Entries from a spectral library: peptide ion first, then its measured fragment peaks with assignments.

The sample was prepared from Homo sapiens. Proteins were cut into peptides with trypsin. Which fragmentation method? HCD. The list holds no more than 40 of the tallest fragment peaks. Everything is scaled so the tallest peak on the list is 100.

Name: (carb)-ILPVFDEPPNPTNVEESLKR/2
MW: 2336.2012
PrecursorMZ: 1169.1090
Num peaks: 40
169.133 31 internal PV-CO
175.119 11 y1
197.128 35 internal PV
270.180 17 b2
309.156 14 internal PPN
310.212 5 internal LPV
344.195 11 internal PVF
367.235 9 b3
392.145 6 internal FDE
459.223 35 internal PVFD
466.304 4 b4
503.332 11 y4
560.272 10
587.316 4
588.267 30 internal PVFDE
633.381 4
692.863 4
701.361 4
725.396 4
740.890 100 y13++
761.419 4 y6
860.481 5 y7
936.448 4 y16++
974.521 5 y8
1026.007 4 y18-NH3++
1034.522 3 y18++
1035.018 6 y18++ iso1
1172.625 43 y10
1286.666 6 y11
1323.601 3
1383.708 21 y12
1384.716 21 y12 iso1
1463.753 12 y13-NH3
1464.733 5
1480.771 86 y13
1592.799 5 y14-NH3
1609.815 15 y14
1724.838 11 y15
1871.922 9 y16
2069.023 10
Estimated confidence: 0.99

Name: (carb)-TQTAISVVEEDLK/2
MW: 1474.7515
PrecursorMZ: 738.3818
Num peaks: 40
110.072 11
120.081 57
127.051 11
129.103 77 y1-H2O
130.086 29 y1-NH3
136.076 12
144.077 10
147.113 47 y1
157.098 13
172.071 10
173.129 12
175.119 15
187.108 12 internal SV
199.181 11
212.103 51 internal QT-H2O
218.150 25
227.175 38
230.114 30 internal QT
233.762 14
255.108 38 b2-H2O
260.196 38 y2
273.118 10 b2
282.181 11
295.142 15
313.150 39
356.155 100 b3-H2O
365.221 15
374.122 14
374.167 32 b3
374.242 32
375.221 12 y3
427.194 90 b4-H2O
445.203 13 b4
504.265 14 y4
512.286 12
633.307 27 y5
732.372 30 y6
918.475 74 y8
1031.545 31 y9
1102.582 13 y10
Estimated confidence: 0.99